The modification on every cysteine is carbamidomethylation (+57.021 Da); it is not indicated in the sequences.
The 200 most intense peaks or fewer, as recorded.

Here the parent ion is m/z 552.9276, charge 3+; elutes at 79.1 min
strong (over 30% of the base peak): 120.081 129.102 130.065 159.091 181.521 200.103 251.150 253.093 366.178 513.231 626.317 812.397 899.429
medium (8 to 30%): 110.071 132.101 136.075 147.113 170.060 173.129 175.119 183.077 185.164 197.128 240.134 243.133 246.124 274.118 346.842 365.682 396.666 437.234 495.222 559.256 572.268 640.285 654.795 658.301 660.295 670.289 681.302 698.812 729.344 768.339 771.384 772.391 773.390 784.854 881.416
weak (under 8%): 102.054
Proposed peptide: AQKEDWSWLHDEL [confident]
PTMs: none
Elemental formula: C75H105N19O24
Precursor mass error: +1.8 ppm
Explained intensity: 57%
Cleavages seen: 8 of 12
Taxon: Toxoplasma gondii
Observed mass: 1655.761 Da
Peak labels: 132.10 y1 | 513.23 y4 | 626.32 y5 | 812.40 y6 | 899.43 y7 | 729.34 y11++ | 200.10 b2 | 572.27 b5 | 698.81 b11++ | 243.13 y2-H2O | 495.22 y4-H2O | 881.42 y7-H2O | 784.85 y12-NH3++ | 183.08 b2-NH3 | 246.12 int. WS-CO | 251.15 int. LH | 253.09 int. HD | 274.12 int. WS | 366.18 int. LHD | 437.23 int. WLH | 559.26 int. KEDW | 102.05 imm(E) | 110.07 imm(H) | 159.09 imm(W)

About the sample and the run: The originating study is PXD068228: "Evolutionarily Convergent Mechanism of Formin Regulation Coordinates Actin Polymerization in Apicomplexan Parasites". The sample was obtained from Toxoplasma gondii ME49. Sample details: strain: ME49; extract: in-gel tryptic digest. Digestion enzyme: trypsin. Instrument of acquisition: Orbitrap Eclipse.